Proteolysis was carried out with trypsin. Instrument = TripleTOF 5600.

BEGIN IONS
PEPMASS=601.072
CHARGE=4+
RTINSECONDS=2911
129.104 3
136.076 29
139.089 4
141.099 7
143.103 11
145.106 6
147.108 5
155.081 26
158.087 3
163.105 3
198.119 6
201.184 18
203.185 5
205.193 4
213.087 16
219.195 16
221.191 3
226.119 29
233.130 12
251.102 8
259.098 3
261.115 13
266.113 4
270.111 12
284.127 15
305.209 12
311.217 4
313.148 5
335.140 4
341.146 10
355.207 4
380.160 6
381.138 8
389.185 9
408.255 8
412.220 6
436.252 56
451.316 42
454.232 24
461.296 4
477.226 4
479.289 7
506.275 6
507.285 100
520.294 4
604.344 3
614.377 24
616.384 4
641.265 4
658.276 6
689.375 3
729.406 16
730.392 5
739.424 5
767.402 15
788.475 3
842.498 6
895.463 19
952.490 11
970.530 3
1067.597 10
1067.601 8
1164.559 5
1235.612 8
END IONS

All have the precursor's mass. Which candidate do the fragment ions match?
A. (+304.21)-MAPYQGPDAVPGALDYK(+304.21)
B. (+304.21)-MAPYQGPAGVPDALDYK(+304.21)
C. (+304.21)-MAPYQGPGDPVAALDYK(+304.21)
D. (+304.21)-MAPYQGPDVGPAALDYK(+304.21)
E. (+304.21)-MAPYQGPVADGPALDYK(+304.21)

Choice A ((+304.21)-MAPYQGPDAVPGALDYK(+304.21)). Matched b and y ions stand at 13 for A, 10 for B, 10 for C, 11 for D and 11 for E.

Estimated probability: 99%
Fragment ions: 136.08 immonium Y | 155.08 internal GP | 213.09 internal PD | 226.12 internal PGA | 305.21 intact tag | 341.15 internal GPDA | 408.26 a1 | 436.25 b1 | 451.32 y1 | 454.23 internal PGALD | 479.29 a2 | 507.29 b2 | 604.34 b3 | 614.38 y2 | 729.41 y3 | 767.40 b4 | 842.50 y4 | 895.46 b5 | 952.49 b6 | 1067.60 y7 | 1164.56 b8 | 1235.61 b9